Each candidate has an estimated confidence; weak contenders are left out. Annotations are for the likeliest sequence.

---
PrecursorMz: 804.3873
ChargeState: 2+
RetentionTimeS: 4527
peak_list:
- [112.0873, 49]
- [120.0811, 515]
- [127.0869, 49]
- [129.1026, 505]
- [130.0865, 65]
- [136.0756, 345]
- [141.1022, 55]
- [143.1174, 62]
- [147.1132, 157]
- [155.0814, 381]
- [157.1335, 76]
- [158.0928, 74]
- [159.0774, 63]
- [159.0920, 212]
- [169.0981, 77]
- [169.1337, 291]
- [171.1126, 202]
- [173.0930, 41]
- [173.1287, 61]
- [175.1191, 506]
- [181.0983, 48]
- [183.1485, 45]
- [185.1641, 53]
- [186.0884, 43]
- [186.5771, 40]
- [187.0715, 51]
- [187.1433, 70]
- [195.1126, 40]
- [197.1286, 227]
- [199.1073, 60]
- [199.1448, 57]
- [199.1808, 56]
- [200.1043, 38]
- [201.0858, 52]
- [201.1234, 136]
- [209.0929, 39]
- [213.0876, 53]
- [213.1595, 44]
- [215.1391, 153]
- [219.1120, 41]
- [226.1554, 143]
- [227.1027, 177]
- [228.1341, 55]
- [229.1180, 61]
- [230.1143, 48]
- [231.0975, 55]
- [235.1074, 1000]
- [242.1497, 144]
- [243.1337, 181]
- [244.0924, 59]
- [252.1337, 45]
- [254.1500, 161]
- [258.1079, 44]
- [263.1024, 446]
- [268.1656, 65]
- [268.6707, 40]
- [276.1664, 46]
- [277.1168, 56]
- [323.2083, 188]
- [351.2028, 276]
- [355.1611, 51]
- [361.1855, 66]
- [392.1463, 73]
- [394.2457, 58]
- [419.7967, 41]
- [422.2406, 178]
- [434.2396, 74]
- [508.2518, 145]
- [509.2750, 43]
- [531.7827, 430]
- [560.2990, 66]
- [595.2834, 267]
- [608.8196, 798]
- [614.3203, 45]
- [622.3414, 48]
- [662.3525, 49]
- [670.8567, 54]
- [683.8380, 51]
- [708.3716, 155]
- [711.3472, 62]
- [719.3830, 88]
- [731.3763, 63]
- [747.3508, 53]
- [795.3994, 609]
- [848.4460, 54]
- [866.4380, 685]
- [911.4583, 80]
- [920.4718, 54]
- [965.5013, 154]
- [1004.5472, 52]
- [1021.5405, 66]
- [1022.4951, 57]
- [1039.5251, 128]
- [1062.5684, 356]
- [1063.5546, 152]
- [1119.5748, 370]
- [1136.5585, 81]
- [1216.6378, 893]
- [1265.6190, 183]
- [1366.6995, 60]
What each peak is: 175.1191 [y1]; 361.1855 [y3]; 508.2518 [y4]; 595.2834 [y5]; 708.3716 [y6]; 795.3994 [y7]; 866.4380 [y8]; 965.5013 [y9]; 1062.5684 [y10]; 531.7827 [y10^2+]; 1119.5748 [y11]; 560.2990 [y11^2+]; 1216.6378 [y12]; 608.8196 [y12^2+]; 263.1024 [b2]; 392.1463 [b3]; 158.0928 [y1-NH3]; 235.1074 [a2]; 127.0869 [internal-PG-CO]; 143.1174 [internal-VA-CO]; 155.0814 [internal-PG]; 159.0774 [internal-AS]; 169.1337 [internal-PV-CO]; 171.1126 [internal-VA]; 173.1287 [internal-SL-CO]; 187.0715 [internal-GE]; 197.1286 [internal-PV]; 199.1073 [internal-EP-CO]; 201.1234 [internal-SL]; 209.0929 [internal-EP-H2O]; 227.1027 [internal-EP]; 252.1337 [internal-PGP]; 254.1500 [internal-GPV]; 268.1656 [internal-PVA]; 277.1168 [internal-FE]; 351.2028 [internal-PGPV]; 422.2406 [internal-PGPVA]; 509.2750 [internal-PGPVAS]; 112.0873 [R-NH3 immonium]; 120.0811 [F immonium]
Peptide: DFEPGPVASLSFGER
P(correct): 99%
Also possible: none
Modified residues: none; Formula: C72H106N18O24; Calculated monoisotopic mass: 1606.7627 Da; Share of listed intensity explained: 67%; Taxon: Myxococcus xanthus

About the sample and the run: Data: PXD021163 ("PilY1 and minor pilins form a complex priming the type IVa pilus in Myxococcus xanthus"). Biological source: Myxococcus xanthus DK 1622. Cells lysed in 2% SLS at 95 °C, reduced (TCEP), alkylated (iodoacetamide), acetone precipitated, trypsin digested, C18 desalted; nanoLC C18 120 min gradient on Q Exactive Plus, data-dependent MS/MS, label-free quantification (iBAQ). The protein sample was treated with trypsin for digestion.